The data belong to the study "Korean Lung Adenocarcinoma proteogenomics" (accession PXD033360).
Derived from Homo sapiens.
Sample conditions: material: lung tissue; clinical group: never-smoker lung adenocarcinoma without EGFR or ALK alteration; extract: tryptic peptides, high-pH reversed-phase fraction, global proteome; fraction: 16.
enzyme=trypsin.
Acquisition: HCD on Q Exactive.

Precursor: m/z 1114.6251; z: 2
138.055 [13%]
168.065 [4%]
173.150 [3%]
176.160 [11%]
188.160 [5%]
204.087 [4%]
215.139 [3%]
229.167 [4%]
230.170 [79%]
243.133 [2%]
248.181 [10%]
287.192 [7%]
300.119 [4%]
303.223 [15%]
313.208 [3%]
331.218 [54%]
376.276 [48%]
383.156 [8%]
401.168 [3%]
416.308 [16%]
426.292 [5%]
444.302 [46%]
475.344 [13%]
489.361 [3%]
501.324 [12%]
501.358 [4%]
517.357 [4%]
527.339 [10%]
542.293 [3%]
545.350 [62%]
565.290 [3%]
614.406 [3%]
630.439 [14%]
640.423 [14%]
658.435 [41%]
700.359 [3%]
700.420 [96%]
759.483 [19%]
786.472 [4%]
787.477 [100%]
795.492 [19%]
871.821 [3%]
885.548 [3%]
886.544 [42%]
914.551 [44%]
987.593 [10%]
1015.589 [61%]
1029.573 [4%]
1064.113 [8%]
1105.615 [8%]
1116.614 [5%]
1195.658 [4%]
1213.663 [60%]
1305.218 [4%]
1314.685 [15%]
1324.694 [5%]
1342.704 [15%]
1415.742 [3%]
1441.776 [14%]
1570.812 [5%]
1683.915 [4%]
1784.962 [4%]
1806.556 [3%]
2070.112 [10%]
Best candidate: [TMT6plex]-TITLEVEPSDTIE[Dehydrated]NVK[TMT6plex] (good)
Mods: a TMT 6/10/11-plex tag on the N-terminus, dehydration on E13 and a TMT 6/10/11-plex tag on K16 | Matched intensity: 86% | Neutral mass: 2227.236 Da | Residues whose order the peaks leave open: E13-N14
Peak labels:
y1 +K[TMT6plex]: 376.276
y2 +V: 475.344
y4 +E[Dehydrated]N: 700.420
y6 +TI: 914.551
y7 +D: 1029.573
y8 +S: 1116.614
y9 +P: 1213.663
y10 +E: 1342.704
y11 +V: 1441.776
y12 +E: 1570.812
y13 +L: 1683.915
y14 +T: 1784.962
b1 +[TMT6plex]-T: 331.218
b2 +I: 444.302
b3 +T: 545.350
b4 +L: 658.435
b5 +E: 787.477
b6 +V: 886.544
b7 +E: 1015.589
b11: 1415.742
y5-H2O: 795.492
y9-H2O: 1195.658
y10-H2O: 1324.694
b2-H2O: 426.292
b3-H2O: 527.339
b4-H2O: 640.423
a1: 303.223
a2: 416.308
a3: 517.357
a4: 630.439
a5: 759.483
a7: 987.593
prec-H2O^2: 1105.615
internal IT: 215.139
internal LE: 243.133
internal PSD: 300.119
internal PSDT: 401.168
whole tag: 230.170